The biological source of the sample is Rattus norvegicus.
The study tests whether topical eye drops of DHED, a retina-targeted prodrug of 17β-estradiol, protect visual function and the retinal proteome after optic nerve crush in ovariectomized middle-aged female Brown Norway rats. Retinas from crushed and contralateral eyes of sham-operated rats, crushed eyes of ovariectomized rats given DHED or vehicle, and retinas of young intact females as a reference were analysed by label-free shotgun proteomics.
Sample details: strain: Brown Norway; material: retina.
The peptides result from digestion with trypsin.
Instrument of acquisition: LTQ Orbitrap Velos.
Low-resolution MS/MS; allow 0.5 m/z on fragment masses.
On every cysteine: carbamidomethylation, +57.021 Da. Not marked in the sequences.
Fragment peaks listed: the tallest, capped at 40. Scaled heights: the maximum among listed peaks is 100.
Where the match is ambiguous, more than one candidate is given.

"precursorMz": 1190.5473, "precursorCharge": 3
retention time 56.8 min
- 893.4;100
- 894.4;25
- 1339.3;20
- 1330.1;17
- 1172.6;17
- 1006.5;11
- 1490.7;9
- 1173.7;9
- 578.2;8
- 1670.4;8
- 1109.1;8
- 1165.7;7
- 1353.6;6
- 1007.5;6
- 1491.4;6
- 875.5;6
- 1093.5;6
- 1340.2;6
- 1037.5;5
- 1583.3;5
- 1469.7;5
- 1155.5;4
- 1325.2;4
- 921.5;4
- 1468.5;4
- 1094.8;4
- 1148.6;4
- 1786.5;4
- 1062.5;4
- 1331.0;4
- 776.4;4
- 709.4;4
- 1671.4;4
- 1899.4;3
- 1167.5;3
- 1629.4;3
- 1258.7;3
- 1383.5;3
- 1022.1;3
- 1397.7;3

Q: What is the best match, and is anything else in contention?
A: VTLFEGENFQGCKFELSDDYPSLPSMGWTSK (prob. 99%)

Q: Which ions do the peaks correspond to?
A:
| m/z | ion |
|---|---|
| 578.2 | y5 |
| 709.4 | y6 |
| 893.4 | y8 |
| 1006.5 | y9 |
| 1093.5 | y10 |
| 1353.6 | y12 |
| 1468.5 | y13 |
| 1094.8 | y19++ |
| 1397.7 | y24++ |
| 1490.7 | y26++ |
| 776.4 | b7 |
| 1037.5 | b9 |
| 1109.1 | b19++ |
| 1339.3 | b23++ |
| 875.5 | y8-H2O |
| 1172.6 | y11-H2O |
| 1148.6 | b10-NH3 |
| 1330.1 | b23-H2O++ |
| 894.4 | y8 isotope |
| 1007.5 | y9 isotope |
| 1173.7 | y11-H2O isotope |

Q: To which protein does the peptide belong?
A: Beta-crystallin A2 (Cryba2, F7ET28), residues 108 to 138.

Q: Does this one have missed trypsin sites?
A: It contains 1, located after K13.